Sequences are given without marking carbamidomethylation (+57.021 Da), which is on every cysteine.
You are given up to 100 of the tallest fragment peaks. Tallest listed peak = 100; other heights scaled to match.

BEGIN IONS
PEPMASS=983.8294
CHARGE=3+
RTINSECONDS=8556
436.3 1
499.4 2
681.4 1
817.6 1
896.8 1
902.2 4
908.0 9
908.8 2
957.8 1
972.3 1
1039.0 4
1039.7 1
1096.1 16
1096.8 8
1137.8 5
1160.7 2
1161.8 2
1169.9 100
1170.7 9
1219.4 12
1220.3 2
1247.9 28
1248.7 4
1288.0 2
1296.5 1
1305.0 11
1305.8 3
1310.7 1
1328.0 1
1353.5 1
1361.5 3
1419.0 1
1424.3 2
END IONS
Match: IDLNGVFNDNVDATTSK(+8.01)PFFLEFMAK(+8.01)
Chance of being right: 90%
Alternative assignments: none in contention
Modifications: a heavy SILAC label on K17 and a heavy SILAC label on K26
Chemical formula: C122[13C]12H201N27[15N]4O41S
Calculated mass: 2948.4601 Da
Error: +2.1 ppm
Bonds covered: 8 of 25
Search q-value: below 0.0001
Protein: Haloacid dehalogenase-like hydrolase (NWMN_1243, A0A0H3K7X2)
Location: 167-192
Species: Staphylococcus aureus
Neutral mass: 2948.466 Da
Peak identities: 908.0 = y24+++, 1039.0 = y18++, 1096.1 = y19++, 1137.8 = y9, 1169.9 = y20++, 1219.4 = y21++, 1247.9 = y22++, 1305.0 = y23++, 1361.5 = y24++

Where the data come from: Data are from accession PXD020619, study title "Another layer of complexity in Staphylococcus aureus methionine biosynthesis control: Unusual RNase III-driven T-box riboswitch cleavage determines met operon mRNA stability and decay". Species: Staphylococcus aureus subsp. aureus str. Newman. Digestion enzyme: trypsin. Peptides were fragmented with CID. Fragment m/z values are accurate only to about 0.5.